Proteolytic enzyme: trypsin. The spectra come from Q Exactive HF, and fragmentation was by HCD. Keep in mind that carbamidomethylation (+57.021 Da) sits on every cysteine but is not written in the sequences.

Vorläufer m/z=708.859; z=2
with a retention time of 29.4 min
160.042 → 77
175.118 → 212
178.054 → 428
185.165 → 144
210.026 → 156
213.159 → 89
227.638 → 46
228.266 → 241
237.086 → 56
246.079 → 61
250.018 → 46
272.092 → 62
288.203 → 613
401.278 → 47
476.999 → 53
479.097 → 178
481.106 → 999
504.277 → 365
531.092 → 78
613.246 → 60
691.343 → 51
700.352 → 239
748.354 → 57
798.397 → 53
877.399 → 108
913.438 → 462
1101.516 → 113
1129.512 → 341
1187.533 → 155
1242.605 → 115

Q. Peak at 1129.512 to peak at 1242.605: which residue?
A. Delta = 113.093; match: leucine or isoleucine (L/I) (residue mass 113.084).

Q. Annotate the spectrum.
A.
* 175.12 = y1
* 288.20 = y2
* 504.28 = y4
* 748.35 = y6
* 877.40 = y7
* 213.16 = b2
* 798.40 = b7
* 913.44 = b8
* 1129.51 = b10
* 1242.61 = b11
* 1187.53 = y10-NH3
* 185.17 = a2
* 1101.52 = a10
* 700.35 = prec-NH3^2

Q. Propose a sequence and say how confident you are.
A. VLGNREEDSEIR
Probability: 0.99
Other contenders: none

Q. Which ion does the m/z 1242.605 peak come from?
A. m/z 1242.605 is assigned as b11, that is, the first 11 residues (VLGNREEDSEI), charge 1+.

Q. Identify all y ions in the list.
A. y1, y2, y4, y6 and y7.

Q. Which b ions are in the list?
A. b2, b7, b8, b10 and b11.

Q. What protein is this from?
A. Apolipophorins (LOC112453878, A0A6J1PMU0, Temnothorax curvispinosus), residues 522 to 533; the same sequence is also encoded elsewhere (other genes: 1).